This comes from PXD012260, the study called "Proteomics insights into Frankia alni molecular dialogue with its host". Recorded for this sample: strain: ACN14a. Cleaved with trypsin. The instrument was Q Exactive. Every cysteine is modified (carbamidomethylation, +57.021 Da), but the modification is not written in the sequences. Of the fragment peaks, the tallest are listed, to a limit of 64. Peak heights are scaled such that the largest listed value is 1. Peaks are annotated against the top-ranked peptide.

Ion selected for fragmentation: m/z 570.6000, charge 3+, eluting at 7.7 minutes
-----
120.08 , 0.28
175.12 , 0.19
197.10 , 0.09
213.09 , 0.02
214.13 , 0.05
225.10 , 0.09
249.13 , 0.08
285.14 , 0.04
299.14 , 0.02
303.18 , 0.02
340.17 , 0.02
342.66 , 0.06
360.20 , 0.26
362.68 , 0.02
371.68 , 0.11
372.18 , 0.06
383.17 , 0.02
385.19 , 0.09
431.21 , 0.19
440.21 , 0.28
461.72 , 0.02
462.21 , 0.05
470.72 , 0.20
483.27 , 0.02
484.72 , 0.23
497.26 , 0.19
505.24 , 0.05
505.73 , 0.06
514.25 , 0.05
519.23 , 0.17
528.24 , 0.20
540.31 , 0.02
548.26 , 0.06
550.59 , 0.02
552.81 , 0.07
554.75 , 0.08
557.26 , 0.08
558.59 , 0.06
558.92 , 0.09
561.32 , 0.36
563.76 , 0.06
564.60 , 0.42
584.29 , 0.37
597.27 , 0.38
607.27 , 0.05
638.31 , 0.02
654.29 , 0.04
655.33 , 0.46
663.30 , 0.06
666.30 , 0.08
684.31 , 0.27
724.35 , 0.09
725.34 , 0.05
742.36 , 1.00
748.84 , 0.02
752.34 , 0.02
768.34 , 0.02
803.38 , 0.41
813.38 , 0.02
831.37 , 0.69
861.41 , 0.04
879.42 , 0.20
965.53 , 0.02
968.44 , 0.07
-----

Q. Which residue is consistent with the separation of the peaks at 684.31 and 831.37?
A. With a residue mass of 147.07, phenylalanine (F) matches the gap of 147.06.

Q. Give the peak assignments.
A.
mz,ion
175.12,y1 +R
303.18,y3 +AG
360.20,y4 +G
497.26,y5 +H
249.13,y5^2
584.29,y6 +S
655.33,y7 +A
742.36,y8 +S
371.68,y8^2
879.42,y9 +H
440.21,y9^2
557.26,y11^2 +SF
663.30,y13^2 +PD
748.84,y15^2 +GN
214.13,b2 +GR
385.19,b4 +GN
597.27,b6 +PD
299.14,b6^2
684.31,b7 +S
342.66,b7^2
831.37,b8 +F
968.44,b9 +H
484.72,b9^2
528.24,b10^2 +S
563.76,b11^2 +A
607.27,b12^2 +S
768.34,b16^2
724.35,y8-18
725.34,y8-17
362.68,y8-18^2
861.41,y9-18
431.21,y9-18^2
505.24,y10-17^2
548.26,y11-18^2
654.29,y13-18^2
197.10,b2-17
666.30,b7-18
519.23,b10-18^2
554.75,b11-18^2
803.38,a8
564.60,precursor-18^3
213.09,int PD
225.10,int HS
285.14,int FH
383.17,int HSAS
120.08,imm. F

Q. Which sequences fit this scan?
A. GRGNPDSFHSASHGAGR
Posterior probability: 0.99
Runners-up: none

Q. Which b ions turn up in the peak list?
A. b2, b4, b6, b7, b8, b9, b10, b11, b12 and b16.

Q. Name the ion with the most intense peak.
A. The ion observed at m/z 742.36 is y8. It represents the last 8 residues (SASHGAGR), charge 1+.

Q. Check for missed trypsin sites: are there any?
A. Yes; the enzyme missed 1, after R2.

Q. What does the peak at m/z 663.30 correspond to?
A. The ion y13^2 accounts for m/z 663.30: the last 13 residues (PDSFHSASHGAGR), charge 2+.